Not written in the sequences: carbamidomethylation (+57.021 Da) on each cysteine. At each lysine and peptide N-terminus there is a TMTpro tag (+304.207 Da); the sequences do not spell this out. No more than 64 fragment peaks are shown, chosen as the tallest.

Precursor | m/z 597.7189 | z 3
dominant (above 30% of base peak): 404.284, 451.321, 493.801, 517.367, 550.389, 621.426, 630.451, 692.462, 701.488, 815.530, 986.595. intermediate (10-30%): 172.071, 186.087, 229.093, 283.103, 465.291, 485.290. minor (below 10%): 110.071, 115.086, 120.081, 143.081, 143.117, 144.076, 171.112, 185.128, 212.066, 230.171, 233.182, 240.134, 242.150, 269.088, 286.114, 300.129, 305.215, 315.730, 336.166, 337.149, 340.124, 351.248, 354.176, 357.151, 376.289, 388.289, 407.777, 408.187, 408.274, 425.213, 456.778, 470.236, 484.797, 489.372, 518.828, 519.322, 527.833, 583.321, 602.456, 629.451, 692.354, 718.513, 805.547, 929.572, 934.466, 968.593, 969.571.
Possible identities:
1) VLIANNGIAAVK (confidence 99%)
Molecular formula: C69[13C]14H145N17[15N]4O21
Calculated monoisotopic mass: 1790.1275 Da
Precursor error: +4.1 ppm
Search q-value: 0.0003
Order not shown by the fragments: none
Fragment assignments:
- 115.09: AA-CO internal
- 143.08: AA internal
- 143.12: GI-CO internal
- 144.08: NG-CO internal
- 171.11: GI internal
- 172.07: NG internal
- 185.13: IA internal
- 186.09: AN internal
- 229.09: NN internal
- 242.15: GIA internal
- 286.11: NNG internal
- 300.13: ANN internal
- 305.22: whole tag
- 357.15: ANNG internal
- 376.29: a1+
- 404.28: b1+
- 451.32: y1+
- 489.37: a2+
- 517.37: b2+
- 550.39: y2+
- 602.46: a3+
- 621.43: y3+
- 630.45: b3+
- 692.46: y4+
- 701.49: b4+
- 805.55: y5+
- 815.53: b5+
- 929.57: b6+
- 968.59: b7-H2O+
- 969.57: b7-NH3+
- 986.60: b7+

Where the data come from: organism=Homo sapiens. The study extends TMTpro isobaric tagging to a 35-plex set by adding deuterium-containing reporter variants, normalising non-deuterated and deuterated channels as separate sub-plexes joined by a bridge channel. The approach was applied to compare protein expression between human cell lines and to a cysteine chemoproteomics experiment for compounds binding Pin1 cysteine-113. Conditions of this sample: material: cells. Digestion of the proteins employed trypsin. Ions fragmented via HCD.